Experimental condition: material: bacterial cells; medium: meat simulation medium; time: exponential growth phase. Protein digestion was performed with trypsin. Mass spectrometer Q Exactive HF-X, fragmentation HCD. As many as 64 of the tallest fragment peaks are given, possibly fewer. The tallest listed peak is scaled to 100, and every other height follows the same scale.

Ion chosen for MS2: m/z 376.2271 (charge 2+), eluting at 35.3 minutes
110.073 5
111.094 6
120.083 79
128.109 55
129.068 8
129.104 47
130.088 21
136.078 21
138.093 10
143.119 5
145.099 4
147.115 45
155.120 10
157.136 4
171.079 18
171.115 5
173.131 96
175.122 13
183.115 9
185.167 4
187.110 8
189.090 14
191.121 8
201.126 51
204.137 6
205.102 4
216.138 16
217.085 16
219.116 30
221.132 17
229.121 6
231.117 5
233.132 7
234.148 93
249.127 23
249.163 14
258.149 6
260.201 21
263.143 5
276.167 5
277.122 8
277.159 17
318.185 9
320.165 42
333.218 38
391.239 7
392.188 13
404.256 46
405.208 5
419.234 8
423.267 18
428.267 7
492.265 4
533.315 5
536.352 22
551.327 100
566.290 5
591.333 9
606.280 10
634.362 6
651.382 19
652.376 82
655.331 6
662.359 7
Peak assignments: {"147.115": "y1", "234.148": "y2", "333.218": "y3", "404.256": "y4", "551.327": "y5", "276.167": "y5^2", "652.376": "y6", "201.126": "b2", "419.234": "b4", "129.104": "y1-H2O", "130.088": "y1-NH3", "216.138": "y2-H2O", "533.315": "y5-H2O", "634.362": "y6-H2O", "183.115": "b2-H2O", "173.131": "a2", "391.239": "a4", "143.119": "internal AV-CO", "171.115": "internal AV", "187.110": "internal VS", "191.121": "internal FA-CO", "219.116": "internal FA", "221.132": "internal TF-CO", "231.117": "internal TF-H2O", "249.127": "internal TF", "258.149": "internal AVS", "318.185": "internal FAV", "320.165": "internal TFA", "120.083": "Imm-F"}
Best match: VTFAVSK
Match probability: 99%
Molecular formula: C35H58N8O10
Bonds covered: 6 of 6
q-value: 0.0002
Measured neutral mass: 750.440 Da